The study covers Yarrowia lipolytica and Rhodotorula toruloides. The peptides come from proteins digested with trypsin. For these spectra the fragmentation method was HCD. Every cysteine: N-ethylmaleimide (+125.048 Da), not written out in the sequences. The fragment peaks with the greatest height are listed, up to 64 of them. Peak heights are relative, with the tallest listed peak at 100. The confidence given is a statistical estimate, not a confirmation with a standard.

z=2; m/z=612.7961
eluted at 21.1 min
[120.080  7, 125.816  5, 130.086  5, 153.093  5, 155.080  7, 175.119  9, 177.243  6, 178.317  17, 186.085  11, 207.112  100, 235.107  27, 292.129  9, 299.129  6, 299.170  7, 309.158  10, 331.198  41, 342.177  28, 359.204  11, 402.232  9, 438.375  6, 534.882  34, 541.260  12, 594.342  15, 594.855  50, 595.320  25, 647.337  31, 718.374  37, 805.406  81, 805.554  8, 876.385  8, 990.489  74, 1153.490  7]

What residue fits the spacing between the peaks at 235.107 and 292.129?
Gap 57.022: glycine (G), residue mass 57.021.

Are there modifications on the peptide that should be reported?
No modification to report.

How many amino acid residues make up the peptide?
Residues: 13.

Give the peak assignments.
331.198 y3, 402.232 y4, 647.337 y7, 718.374 y8, 805.406 y9, 990.489 y11, 235.107 b2, 292.129 b3, 130.086 y1-NH3, 876.385 b10-H2O, 207.112 a2, 186.085 internal-GQ, 120.080 Imm-F

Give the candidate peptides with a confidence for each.
SFGQSASSAAPSK
Probability correct: 99%

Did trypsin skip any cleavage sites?
Zero.